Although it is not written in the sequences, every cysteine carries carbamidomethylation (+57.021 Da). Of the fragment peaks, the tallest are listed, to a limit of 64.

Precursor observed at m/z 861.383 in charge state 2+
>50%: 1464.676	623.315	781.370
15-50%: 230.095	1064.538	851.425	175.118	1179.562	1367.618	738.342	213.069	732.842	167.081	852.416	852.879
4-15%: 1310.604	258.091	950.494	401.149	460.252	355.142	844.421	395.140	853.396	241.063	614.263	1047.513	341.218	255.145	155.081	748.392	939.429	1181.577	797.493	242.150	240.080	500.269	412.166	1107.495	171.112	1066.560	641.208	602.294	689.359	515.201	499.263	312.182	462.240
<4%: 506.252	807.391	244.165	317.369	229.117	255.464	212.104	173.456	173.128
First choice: CPPGMDNVLDYGLDR (0.99)
Monoisotopic mass: 1720.7549 Da; Precursor neutral mass: 1720.751 Da
Peaks accounted for: {"y1": 175.118, "y4": 460.252, "y5": 623.315, "y6": 738.342, "y7": 851.425, "y8": 950.494, "y9": 1064.538, "y10": 1179.562, "y11": 1310.604, "y12": 1367.618, "y13": 1464.676, "y13++": 732.842, "y14++": 781.370, "b2": 258.091, "b3": 355.142, "b4": 412.166, "y9-NH3": 1047.513, "b2-H2O": 240.080, "a2": 230.095, "internal-PG": 155.081, "internal-GL": 171.112, "internal-LD": 229.117, "internal-PGMD": 401.149, "internal-PGMDNV": 614.263}

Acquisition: Material from Homo sapiens was analysed. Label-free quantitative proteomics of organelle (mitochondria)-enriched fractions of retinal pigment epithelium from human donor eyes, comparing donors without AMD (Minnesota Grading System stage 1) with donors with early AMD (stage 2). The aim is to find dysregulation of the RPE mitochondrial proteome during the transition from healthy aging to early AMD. Experimental condition: material: retinal pigment epithelium, organelle-enriched fraction; clinical group: early AMD (Minnesota Grading System stage 2). Protein digestion was performed with trypsin. Acquisition was done on Orbitrap Fusion Lumos.